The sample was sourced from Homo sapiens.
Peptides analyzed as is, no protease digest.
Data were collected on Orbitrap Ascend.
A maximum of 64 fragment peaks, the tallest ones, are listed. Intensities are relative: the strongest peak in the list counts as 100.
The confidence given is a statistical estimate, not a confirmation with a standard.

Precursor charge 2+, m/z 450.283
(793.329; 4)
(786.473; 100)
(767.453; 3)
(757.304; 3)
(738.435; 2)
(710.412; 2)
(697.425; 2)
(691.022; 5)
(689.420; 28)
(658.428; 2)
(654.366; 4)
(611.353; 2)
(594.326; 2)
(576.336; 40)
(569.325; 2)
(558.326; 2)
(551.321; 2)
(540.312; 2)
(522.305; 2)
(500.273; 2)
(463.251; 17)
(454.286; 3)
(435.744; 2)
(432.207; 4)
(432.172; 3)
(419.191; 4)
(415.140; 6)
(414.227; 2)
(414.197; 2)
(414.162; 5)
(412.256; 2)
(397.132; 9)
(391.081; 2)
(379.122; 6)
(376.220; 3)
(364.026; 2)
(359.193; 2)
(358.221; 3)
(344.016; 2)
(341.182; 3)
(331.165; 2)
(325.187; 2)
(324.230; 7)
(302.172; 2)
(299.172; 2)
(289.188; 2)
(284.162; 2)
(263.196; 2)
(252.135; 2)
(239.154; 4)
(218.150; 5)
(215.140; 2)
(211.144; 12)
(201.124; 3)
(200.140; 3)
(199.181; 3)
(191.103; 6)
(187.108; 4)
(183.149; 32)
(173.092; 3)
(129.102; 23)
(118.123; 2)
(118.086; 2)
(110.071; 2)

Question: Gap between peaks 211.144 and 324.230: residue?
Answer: The gap amounts to 113.086; the matching residue is leucine or isoleucine (L/I) at residue mass 113.084.

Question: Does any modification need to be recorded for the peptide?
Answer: None.

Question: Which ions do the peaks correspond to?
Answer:
m/z 183.149: a2
m/z 200.140: y2-H2O
m/z 201.124: y2-NH3
m/z 211.144: b2
m/z 218.150: y2
m/z 289.188: y3
m/z 324.230: b3
m/z 359.193: y4-NH3
m/z 376.220: y4
m/z 463.251: y5
m/z 558.326: y6-H2O
m/z 576.336: y6
m/z 689.420: y7
m/z 786.473: y8

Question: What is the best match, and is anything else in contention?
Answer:
1) LPILSSAKA (0.99)

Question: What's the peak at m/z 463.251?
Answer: The m/z 463.251 peak is y5, meaning the last 5 residues (SSAKA), charge 1+.

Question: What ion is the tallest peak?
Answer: The annotation at m/z 786.473 is y8, which stands for the last 8 residues (PILSSAKA), charge 1+.

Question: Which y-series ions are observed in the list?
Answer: y2, y3, y4, y5, y6, y7 and y8.